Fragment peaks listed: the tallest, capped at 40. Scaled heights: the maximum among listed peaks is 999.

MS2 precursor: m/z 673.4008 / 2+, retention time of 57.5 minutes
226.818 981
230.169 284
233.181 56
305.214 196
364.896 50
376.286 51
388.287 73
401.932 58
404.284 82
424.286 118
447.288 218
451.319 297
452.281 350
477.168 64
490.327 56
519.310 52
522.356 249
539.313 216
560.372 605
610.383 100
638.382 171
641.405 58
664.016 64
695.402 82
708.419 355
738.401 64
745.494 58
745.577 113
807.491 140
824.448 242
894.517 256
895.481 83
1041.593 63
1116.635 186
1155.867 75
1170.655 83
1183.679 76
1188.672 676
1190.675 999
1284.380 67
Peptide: (tmtpro)-FSVGEAK(tmtpro)
Conf.: 98%
Close rivals: nothing close
Modified residues: a TMTpro tag on the N-terminus and a TMTpro tag on K7
Monoisotopic mass: 1344.7898 Da
Precursor mass error: -2.1 ppm
Matched intensity: 35%
Ions assigned:
305.214 intact tag
424.286 a_1
451.319 y_1
452.281 b_1
522.356 y_2
539.313 b_2
610.383 a_3
638.382 b_3
695.402 b_4
708.419 y_4
807.491 y_5
824.448 b_5
894.517 y_6
895.481 b_6

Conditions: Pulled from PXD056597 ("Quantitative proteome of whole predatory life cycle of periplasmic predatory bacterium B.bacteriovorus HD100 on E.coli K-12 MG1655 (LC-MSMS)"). The analysed material came from Bdellovibrio bacteriovorus HD100. Recorded for this sample: strain: HD100 and K-12 MG1655; material: cell pellet; genotype: wild type; medium: Ca/HEPES buffer. For digestion, trypsin was used. Instrument: Orbitrap Fusion Lumos.